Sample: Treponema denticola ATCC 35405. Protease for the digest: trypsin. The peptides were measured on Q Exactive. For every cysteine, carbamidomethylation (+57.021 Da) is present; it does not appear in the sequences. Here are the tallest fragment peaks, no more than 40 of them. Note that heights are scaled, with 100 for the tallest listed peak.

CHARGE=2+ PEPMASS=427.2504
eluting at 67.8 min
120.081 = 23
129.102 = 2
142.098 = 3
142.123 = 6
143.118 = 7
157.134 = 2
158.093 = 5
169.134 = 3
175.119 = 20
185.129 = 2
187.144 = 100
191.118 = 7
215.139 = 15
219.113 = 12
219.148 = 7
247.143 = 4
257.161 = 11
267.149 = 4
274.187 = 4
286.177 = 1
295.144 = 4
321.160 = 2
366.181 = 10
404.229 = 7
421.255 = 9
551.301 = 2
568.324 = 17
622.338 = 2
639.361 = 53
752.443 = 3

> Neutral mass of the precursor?
852.486 Da, the result of (m/z minus 1.00728) times 2.

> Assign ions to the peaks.
y1 +R 175.119
y2 +V 274.187
y3 +F 421.255
y4 +F 568.324
y5 +A 639.361
y6 +L 752.443
b2 +TL 215.139
b3 +A 286.177
y1-NH3 158.093
y2-NH3 257.161
y3-NH3 404.229
y4-NH3 551.301
y5-NH3 622.338
a2 187.144
LA-CO internal 157.134
LA internal 185.129
AF-CO internal 191.118
AF internal 219.113
FV-CO internal 219.148
FV internal 247.143
FF-CO internal 267.149
FF internal 295.144
AFF internal 366.181
imm F 120.081

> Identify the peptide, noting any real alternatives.
TLAFFVR
Match probability: 99%

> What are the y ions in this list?
y1, y2, y3, y4, y5 and y6.

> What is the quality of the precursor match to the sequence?
Calculation gives m/z 427.2502, hence an error of +0.6 ppm.

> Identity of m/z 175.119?
The ion y1 accounts for m/z 175.119: the last residue (R), charge 1+.